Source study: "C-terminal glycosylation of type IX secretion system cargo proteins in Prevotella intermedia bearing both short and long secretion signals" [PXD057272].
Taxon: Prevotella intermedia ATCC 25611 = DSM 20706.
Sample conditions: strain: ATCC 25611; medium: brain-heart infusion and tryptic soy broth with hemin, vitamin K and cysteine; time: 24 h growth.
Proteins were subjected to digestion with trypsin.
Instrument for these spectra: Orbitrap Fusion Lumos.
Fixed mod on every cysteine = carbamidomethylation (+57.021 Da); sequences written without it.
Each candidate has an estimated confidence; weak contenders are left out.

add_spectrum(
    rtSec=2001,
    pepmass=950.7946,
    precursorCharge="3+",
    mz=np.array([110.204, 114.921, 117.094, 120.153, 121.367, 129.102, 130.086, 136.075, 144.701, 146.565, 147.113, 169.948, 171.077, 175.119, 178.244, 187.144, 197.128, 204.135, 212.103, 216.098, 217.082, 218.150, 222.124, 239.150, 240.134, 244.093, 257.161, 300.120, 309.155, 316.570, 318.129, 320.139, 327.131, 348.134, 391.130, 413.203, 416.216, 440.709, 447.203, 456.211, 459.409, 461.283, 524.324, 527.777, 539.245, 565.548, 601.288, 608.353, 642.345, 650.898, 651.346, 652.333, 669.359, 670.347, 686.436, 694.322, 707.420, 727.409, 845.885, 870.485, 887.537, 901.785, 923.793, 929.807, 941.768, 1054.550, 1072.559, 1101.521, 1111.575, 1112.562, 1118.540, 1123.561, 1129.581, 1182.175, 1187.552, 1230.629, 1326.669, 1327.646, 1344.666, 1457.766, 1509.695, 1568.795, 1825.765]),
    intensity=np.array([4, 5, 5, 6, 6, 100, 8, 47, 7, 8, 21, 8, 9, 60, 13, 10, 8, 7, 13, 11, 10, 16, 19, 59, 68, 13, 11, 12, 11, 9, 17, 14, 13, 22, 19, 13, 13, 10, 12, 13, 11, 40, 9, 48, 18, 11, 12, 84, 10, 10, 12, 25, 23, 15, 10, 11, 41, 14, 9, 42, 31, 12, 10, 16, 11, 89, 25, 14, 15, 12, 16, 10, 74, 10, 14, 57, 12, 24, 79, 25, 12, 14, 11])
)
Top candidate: QKSETISTQDM[Oxidation]QLNTGW[Oxidation]YVFGTKR - strong, 90%
Monoisotopic mass: 2849.3654 Da; Precursor mass error: -1.2 ppm; Order not shown by the fragments: Q1-K2, S3-D10, M11-Q12, G21-K23
Peak identities: 136.075 -> imm Y, 175.119 -> y1, 216.098 -> internal-NT, 217.082 -> internal-SE, 239.150 -> b2-H2O, 240.134 -> b2-NH3, 244.093 -> internal-QD, 257.161 -> b2, 300.120 -> internal-SET-H2O, 318.129 -> internal-SET, 391.130 -> internal-QDM[Oxidation], 456.211 -> b4-NH3, 461.283 -> y4, 527.777 -> y8-H2O^2+, 608.353 -> y5, 669.359 -> b6-H2O, 670.347 -> b6-NH3, 707.420 -> y6, 870.485 -> y7, 1054.550 -> y8-H2O, 1072.559 -> y8, 1111.575 -> y9-H2O, 1112.562 -> y9-NH3, 1118.540 -> b10, 1129.581 -> y9, 1230.629 -> y10, 1326.669 -> y11-H2O, 1327.646 -> y11-NH3, 1344.666 -> y11, 1457.766 -> y12, 1568.795 -> y13-NH3